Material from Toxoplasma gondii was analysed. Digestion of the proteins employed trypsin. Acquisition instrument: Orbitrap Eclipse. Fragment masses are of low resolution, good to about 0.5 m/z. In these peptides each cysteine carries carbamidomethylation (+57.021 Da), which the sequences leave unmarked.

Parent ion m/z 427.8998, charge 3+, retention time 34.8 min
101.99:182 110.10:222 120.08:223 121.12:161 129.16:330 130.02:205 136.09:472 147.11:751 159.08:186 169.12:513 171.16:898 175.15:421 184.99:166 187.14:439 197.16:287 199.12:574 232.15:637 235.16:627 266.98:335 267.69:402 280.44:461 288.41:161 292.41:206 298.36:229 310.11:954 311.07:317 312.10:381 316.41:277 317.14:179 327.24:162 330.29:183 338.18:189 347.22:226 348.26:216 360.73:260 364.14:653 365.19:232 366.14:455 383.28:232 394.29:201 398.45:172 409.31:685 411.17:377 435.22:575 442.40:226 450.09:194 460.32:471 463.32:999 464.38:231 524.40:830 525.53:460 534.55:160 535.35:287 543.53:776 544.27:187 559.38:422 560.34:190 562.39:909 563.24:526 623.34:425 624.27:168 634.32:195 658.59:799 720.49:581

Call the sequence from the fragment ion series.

The neutral mass of the precursor (m/z 427.8998, 3+) is 1280.678 Da.

y series, C-terminal residue first, counted from water plus a proton (19.018):
y1 147.11: +128.09 = K/Q
y2 310.11: +163.00 = Y
y3 409.31: +99.20 = V
y4 524.40: +115.09 = D
y5 623.34: +98.94 = V
y6 720.49: +97.15 = P
MH+ - last y ion: 561.19 = an open gap

Starting from a proton (1.007), the b series reads from the N-terminus:
b2 197.16: +196.15 = a gap (could be P + V, in either order)
b4 463.32: +266.16 = a gap (could be E + H, in either order)
b5 562.39: +99.07 = V

Result: [gap 196.15][gap 266.16]VPVDVY(K/Q), incomplete where a mass is shown.

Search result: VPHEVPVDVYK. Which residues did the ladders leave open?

196.15 = VP (calculated 196.121)
266.16 = HE (calculated 266.102)
The peptide's calculated mass is 1280.676 Da.

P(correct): 0.99
Ions assigned:
147.11	y1
310.11	y2
409.31	y3
524.40	y4
623.34	y5
312.10	y5^2+
720.49	y6
360.73	y6^2+
543.53	y9^2+
197.16	b2
463.32	b4
232.15	b4^2+
562.39	b5
330.29	b6^2+
129.16	y1-H2O
169.12	a2
110.10	immonium H
136.09	immonium Y
464.38	b4 isotope
624.27	y5 isotope